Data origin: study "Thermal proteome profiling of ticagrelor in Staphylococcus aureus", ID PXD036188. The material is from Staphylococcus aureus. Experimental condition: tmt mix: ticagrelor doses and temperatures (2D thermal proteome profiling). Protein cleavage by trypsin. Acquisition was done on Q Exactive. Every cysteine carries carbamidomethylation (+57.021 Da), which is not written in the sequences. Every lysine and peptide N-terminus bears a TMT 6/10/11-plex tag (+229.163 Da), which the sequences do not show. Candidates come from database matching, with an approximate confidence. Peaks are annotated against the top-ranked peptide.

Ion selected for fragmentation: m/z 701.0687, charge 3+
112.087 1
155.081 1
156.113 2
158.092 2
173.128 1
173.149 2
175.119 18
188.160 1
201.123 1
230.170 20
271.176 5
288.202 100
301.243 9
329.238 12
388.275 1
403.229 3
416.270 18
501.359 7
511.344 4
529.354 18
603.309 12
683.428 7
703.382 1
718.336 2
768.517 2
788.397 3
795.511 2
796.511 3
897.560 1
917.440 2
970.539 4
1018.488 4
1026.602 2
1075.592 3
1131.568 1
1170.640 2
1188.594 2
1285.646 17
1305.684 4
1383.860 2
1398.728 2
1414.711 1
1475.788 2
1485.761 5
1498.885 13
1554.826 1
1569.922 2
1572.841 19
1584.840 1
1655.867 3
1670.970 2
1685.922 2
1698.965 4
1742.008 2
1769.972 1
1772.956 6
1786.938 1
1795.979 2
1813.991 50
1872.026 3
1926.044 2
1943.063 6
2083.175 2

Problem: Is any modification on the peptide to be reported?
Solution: No reportable modification.

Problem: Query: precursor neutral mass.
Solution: 2100.184 Da, which is the difference m/z − 1.00728 multiplied by 3.

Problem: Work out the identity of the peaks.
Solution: 175.119 (y1+), 288.202 (y2+), 403.229 (y3+), 603.309 (y5+), 718.336 (y6+), 1075.592 (y7+), 1305.684 (y9+), 1475.788 (y11+), 1572.841 (y12+), 1685.922 (y13+), 1772.956 (y14+), 329.238 (b1+), 416.270 (b2+), 529.354 (b3+), 683.428 (b5+), 796.511 (b6+), 897.560 (b7+), 1026.602 (b8+), 1383.860 (b9+), 1498.885 (b10+), 1569.922 (b11+), 1698.965 (b12+), 1813.991 (b13+), 158.092 (y1-NH3+), 271.176 (y2-NH3+), 1554.826 (y12-H2O+), 511.344 (b3-H2O+), 1795.979 (b13-H2O+), 301.243 (a1+), 388.275 (a2+), 501.359 (a3+), 768.517 (a6+), 1670.970 (a12+), 155.081 (int. PG), 173.128 (int. SL-CO), 201.123 (int. SL), 703.382 (int. TEKD), 112.087 (imm(R-NH3)), 230.170 (intact tag)

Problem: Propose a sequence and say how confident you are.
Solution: {"VSLPGITEKDAEDIR": 0.99}

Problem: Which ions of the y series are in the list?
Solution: y1, y2, y3, y5, y6, y7, y9, y11, y12, y13 and y14.

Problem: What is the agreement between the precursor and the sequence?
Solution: Computed m/z 701.0684, giving +0.5 ppm error.

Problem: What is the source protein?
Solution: Pyruvate kinase (pyk, Q99TG5), residues 165 to 179.